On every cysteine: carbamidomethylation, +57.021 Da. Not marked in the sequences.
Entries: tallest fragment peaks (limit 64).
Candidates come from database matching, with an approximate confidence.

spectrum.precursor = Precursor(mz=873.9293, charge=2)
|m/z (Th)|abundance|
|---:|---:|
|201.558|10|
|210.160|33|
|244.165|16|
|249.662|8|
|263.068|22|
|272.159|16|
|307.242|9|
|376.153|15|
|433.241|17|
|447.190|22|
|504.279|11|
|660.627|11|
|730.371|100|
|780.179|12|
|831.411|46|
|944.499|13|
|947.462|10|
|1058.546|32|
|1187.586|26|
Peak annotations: 433.241 [y4] | 504.279 [y5 +A] | 730.371 [y7 +PE] | 831.411 [y8 +T] | 944.499 [y9 +L] | 1058.546 [y10 +N] | 1187.586 [y11 +E] | 447.190 [b4] | 263.068 [internal M[Oxidation]D] | 376.153 [internal LM[Oxidation]D]
Proposed peptide: ALM[Oxidation]DLENLTPEASQAK
Estimated probability: 0.99
Molecular formula: C73H123N19O28S
Mass error: -3.7 ppm
Share of listed intensity explained: 71%
Bond coverage: 8 of 15
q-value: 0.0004
Neutral mass: 1745.844 Da
Residues whose order the peaks leave open: A1-D4, P10-E11, S13-K16

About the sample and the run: The study covers Synechococcus sp. and Picosynechococcus sp. PCC 7002. Experimental condition: strain: PCC 7002; material: cells; medium: A+ medium, 37 °C, continuous light; treatment: biotin-phenol 2.5 mM 30 min then H2O2 10 mM 1 min (APEX2 labelling); extract: streptavidin enrichment of biotinylated proteins, on-bead trypsin digest. Proteins were subjected to digestion with trypsin. The experiment used Q Exactive HF-X as its mass spectrometer. Peaks come from MaxQuant's processed lists, in which most multiply charged fragments are given as 1+.